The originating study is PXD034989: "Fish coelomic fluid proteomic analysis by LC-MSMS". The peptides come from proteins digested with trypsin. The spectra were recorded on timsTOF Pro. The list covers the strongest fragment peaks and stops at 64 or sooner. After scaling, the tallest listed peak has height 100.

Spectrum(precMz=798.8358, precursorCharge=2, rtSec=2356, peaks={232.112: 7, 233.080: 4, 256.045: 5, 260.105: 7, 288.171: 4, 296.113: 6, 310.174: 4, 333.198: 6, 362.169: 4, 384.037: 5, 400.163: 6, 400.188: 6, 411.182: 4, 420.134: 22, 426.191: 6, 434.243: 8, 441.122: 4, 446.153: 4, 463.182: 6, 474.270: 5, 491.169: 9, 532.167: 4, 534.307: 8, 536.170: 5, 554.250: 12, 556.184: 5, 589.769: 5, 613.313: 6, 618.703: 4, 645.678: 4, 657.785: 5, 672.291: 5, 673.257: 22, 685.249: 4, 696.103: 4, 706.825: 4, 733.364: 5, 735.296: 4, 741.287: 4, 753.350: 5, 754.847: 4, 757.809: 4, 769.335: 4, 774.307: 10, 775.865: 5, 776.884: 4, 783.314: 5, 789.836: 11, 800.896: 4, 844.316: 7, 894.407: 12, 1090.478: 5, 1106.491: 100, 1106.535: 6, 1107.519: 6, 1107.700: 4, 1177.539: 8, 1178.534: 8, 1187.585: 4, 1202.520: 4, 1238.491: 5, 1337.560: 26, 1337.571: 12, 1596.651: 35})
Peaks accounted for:
333.198 → y2
434.243 → y3
894.407 → y7
1106.491 → y9
1177.539 → y10
1337.560 → y11
260.105 → b2
420.134 → b3
491.169 → b4
685.249 → b6-H2O
232.112 → a2
463.182 → a4
789.836 → parent-H2O++
1596.651 → parent
673.257 → PDC(+57.02)SNV internal
1178.534 → y10 iso1
Candidates: {"C(+57.02)VC(+57.02)APDC(+57.02)SNVTWK": 0.99}
Chemical formula: C65H101N19O22S3
Error: +2.5 ppm
Observed mass: 1595.657 Da
Residues whose order the peaks leave open: C1-V2, P5-D6, C7-V10, W12-K13